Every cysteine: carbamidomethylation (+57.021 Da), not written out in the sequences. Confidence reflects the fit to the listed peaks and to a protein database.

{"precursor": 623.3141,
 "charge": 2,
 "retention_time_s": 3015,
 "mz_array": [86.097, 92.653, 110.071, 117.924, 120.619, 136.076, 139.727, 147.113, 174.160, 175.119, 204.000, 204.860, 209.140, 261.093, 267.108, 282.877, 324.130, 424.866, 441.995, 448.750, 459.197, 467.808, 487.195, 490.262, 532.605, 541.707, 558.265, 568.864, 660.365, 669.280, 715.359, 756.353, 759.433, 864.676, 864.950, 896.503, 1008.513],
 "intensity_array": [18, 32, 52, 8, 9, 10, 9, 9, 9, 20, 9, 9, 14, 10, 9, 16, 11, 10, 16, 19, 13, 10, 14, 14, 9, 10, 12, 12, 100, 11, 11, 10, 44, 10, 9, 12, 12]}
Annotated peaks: 660.365 y6, 110.071 immonium H, 759.433 y7, 175.119 y1, 448.750 y8 2+, 86.097 immonium L/I, 490.262 y4, 487.195 b4, 459.197 a4, 896.503 y8, 1008.513 y9-NH3, 324.130 GEH internal, 136.076 immonium Y, 267.108 EH internal
First choice: YGEHVGLLSDR (confidence 99%)
PTMs: none
Chemical formula: C54H84N16O18
Monoisotopic mass: 1244.6149 Da
Backbone bonds with an ion: 5 of 10
Source protein: Desmoplakin b (LOC115591463, A0A671W225)
Species: Sparus aurata
Precursor neutral mass: 1244.614 Da

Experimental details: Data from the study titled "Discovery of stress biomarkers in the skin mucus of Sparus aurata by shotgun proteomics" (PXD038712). Biological source: Sparus aurata. The sample: material: skin mucus; treatment: hypoxia. The digest was prepared with trypsin. Tandem mass spectra were obtained on Q Exactive.